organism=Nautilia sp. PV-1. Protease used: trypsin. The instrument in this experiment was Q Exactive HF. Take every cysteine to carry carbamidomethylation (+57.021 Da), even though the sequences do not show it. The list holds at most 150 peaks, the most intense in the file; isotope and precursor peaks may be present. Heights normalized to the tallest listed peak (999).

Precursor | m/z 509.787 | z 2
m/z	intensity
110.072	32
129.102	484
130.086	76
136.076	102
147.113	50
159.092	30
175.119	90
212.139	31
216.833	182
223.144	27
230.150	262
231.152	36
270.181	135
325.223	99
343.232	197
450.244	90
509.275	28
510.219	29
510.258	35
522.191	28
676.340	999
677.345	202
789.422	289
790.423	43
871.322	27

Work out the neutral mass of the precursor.
1017.559 Da [(m/z − 1.00728) × 2].

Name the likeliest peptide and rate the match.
{"TKIPEQFR": "high"}

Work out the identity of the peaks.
[(175.119, "y1"), (212.139, "b2-H2O"), (230.150, "b2"), (231.152, "b2 isotope"), (325.223, "b3-H2O"), (343.232, "b3"), (450.244, "y3"), (676.340, "y5"), (677.345, "y5 isotope"), (789.422, "y6"), (790.423, "y6 isotope")]

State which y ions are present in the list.
y1, y3, y5 and y6.

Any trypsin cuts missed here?
1 left uncut: after K2.